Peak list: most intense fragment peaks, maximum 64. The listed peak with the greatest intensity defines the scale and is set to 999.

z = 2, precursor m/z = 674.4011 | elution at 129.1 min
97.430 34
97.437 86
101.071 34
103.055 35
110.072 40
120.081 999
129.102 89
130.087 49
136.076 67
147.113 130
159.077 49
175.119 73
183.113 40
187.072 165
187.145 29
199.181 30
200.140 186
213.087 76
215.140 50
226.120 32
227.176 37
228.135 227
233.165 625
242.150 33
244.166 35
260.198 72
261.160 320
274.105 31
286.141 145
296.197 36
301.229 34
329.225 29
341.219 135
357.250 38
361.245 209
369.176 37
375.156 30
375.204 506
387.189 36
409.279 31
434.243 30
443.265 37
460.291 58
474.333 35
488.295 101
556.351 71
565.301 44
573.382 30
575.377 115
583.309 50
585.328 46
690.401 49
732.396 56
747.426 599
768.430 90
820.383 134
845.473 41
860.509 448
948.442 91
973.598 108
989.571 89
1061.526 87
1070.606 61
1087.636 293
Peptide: FLNLLGDTITLK 99%
Modified residues: none; Calculated monoisotopic mass: 1346.7810 Da; Mass error: +5.0 ppm; Intensity explained: 70%; Cleavages seen: 10 of 11; Organism: Mus musculus
Matched peaks:
Imm-F: 120.08
a2: 233.17
y7: 747.43
b3: 375.20
y8: 860.51
b2: 261.16
y10: 1087.64
int LN: 228.14
y3: 361.25
int LN-CO: 200.14
int LNL: 341.22
y1: 147.11
y5: 575.38
y9: 973.60
y1-H2O: 129.10
y2: 260.20
int TI: 215.14
y1-NH3: 130.09
y6: 690.40
int LL: 227.18
int LGDT: 387.19
y4: 474.33
int GDT: 274.11
int LL-CO: 199.18
int TI-CO: 187.15
Looks chimeric with: DAVLQGMFYFR/2 at m/z 673.84, with y1 175.12, b2 187.07, b3 286.14, y6 820.38, y7 948.44, y8 1061.53

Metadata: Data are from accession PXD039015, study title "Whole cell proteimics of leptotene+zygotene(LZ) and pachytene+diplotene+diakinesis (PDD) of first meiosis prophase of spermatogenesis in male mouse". Material from Mus musculus was analysed. Enzymatic digestion was performed using trypsin. Fragmentation was carried out by HCD, with Q Exactive Plus as the instrument.